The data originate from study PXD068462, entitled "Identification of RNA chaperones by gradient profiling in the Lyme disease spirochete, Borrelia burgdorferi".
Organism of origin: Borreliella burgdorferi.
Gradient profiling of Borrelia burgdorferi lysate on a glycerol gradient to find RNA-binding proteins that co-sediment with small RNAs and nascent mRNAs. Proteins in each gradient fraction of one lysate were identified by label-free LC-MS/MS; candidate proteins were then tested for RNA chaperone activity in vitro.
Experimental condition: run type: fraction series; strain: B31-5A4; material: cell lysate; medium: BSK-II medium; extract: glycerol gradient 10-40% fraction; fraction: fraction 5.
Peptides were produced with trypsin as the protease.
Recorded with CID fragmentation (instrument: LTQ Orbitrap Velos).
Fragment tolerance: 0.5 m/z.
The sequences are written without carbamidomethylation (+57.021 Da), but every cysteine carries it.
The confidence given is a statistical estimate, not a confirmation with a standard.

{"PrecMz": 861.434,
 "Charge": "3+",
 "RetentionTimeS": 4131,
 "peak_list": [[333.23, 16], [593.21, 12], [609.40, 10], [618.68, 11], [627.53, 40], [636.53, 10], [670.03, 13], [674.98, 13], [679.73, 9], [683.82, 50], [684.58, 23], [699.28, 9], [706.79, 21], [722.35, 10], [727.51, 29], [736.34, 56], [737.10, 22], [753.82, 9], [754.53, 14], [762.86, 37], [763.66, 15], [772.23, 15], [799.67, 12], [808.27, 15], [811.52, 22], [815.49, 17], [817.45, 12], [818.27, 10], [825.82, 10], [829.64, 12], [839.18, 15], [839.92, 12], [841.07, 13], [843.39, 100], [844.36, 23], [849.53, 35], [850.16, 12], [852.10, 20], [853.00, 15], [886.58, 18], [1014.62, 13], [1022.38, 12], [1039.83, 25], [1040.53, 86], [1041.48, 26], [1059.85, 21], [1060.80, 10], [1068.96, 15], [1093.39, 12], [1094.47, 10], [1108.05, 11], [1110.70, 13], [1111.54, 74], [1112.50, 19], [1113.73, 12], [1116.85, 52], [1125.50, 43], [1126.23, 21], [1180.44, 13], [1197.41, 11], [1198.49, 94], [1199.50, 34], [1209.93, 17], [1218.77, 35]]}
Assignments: 333.23 -> y3 +GEK, 609.40 -> y5 +YI, 811.52 -> y7 +DS, 1040.53 -> y9 +N[Deamidated]N, 1111.54 -> y10 +A, 1198.49 -> y11 +S, 815.49 -> b7, 1014.62 -> b9 +AQ, 636.53 -> b12++ +VAS, 736.34 -> b14++ +IS, 772.23 -> b15++ +A, 829.64 -> b16++ +N[Deamidated], 1068.96 -> b20++, 1125.50 -> b21++ +I, 1218.77 -> b23++ +GE, 627.53 -> b12-H2O++, 1116.85 -> b21-H2O++, 886.58 -> b8 or b17++, 1041.48 -> y9 isotope, 1112.50 -> y10 isotope, 1199.50 -> y11 isotope
Possible identities:
- ITTKEEIAQVASISAN[Deamidated]NDSYIGEK (confidence 0.55)
- ITTKEEIAQVASISANN[Deamidated]DSYIGEK (confidence 0.45)
Positional isomers that this scan does not fully resolve.
Measured neutral mass: 2581.280 Da